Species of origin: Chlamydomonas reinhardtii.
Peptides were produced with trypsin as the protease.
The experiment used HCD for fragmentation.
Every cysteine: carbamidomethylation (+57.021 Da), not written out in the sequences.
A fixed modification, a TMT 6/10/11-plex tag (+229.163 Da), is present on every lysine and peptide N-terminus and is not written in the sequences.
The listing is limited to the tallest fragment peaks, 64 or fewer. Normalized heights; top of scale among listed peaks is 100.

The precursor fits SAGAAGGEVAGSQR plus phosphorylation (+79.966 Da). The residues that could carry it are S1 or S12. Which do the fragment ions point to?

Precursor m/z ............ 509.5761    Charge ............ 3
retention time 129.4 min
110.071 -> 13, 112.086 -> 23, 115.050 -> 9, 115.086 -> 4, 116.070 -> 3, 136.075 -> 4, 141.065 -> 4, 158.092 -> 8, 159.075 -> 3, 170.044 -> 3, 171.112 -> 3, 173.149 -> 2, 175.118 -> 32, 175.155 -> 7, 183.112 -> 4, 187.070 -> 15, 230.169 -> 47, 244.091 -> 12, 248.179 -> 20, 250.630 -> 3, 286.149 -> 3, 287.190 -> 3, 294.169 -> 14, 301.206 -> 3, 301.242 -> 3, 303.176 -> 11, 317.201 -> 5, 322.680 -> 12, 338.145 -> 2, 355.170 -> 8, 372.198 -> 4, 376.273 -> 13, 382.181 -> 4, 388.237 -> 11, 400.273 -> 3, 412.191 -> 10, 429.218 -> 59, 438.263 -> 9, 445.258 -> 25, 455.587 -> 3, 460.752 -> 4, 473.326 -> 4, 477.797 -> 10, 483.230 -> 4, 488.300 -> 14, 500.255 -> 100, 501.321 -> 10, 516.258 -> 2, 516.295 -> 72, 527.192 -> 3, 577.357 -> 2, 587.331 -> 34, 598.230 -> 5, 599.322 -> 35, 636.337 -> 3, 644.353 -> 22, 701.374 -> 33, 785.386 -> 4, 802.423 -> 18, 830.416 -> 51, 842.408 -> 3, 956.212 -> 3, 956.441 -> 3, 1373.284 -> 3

There is a fit between b_4 at 516.295, b_5 at 587.331 and b_8 at 830.416 and S12, and none between b_4 at 516.295, b_5 at 587.331 and b_8 at 830.416 and S1. Position of the modification: S12. Written out: SAGAAGGEVAGS[+79.9663]QR.

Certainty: 99%
Fragment matches: 112.086 imm. R-NH3 | 115.050 int GG | 158.092 y_1-NH3 | 159.075 int GE-CO | 171.112 int VA | 175.118 y_1 | 187.070 int GE | 230.169 intact tag | 244.091 int GGE | 250.630 y_5-H3PO4++ | 286.149 y_2-NH3 | 303.176 y_2 | 317.201 b_1 | 372.198 y_3-H3PO4 | 388.237 b_2 | 429.218 y_4-H3PO4 | 445.258 b_3 | 488.300 a_4 | 500.255 y_5-H3PO4 | 516.295 b_4 | 527.192 y_4 | 587.331 b_5 | 598.230 y_5 | 599.322 y_6-H3PO4 | 644.353 b_6 | 701.374 b_7 | 785.386 y_8-H3PO4 | 802.423 a_8 | 830.416 b_8 | 842.408 y_9-H3PO4